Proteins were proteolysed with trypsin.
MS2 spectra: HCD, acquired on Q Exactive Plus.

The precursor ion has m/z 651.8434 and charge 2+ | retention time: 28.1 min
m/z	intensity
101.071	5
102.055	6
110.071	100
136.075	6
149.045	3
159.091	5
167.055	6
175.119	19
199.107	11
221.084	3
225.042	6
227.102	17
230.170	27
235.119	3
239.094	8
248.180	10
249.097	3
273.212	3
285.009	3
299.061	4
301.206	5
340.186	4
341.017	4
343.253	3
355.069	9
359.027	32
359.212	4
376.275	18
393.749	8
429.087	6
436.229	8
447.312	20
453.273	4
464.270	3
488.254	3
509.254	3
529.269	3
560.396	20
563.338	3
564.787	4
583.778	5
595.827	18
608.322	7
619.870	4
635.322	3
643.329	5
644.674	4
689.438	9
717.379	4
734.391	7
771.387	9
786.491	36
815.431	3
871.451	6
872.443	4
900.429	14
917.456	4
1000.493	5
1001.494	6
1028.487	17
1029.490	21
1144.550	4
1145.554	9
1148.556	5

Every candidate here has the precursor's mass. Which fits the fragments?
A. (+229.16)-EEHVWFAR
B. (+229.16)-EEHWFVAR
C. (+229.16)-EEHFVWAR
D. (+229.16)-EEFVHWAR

The peptide is (+229.16)-EEFVHWAR (D).

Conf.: 99%
Assigned peaks: 102.055 [immonium E], 110.071 [immonium H], 159.091 [immonium W], 175.119 [y1], 230.170 [cleaved tag], 359.212 [b1], 436.229 [b5 2+], 488.254 [b2], 529.269 [b6 2+], 564.787 [b7 2+], 635.322 [b3], 643.329 [parent-NH3 2+], 734.391 [b4], 815.431 [y6], 871.451 [b5]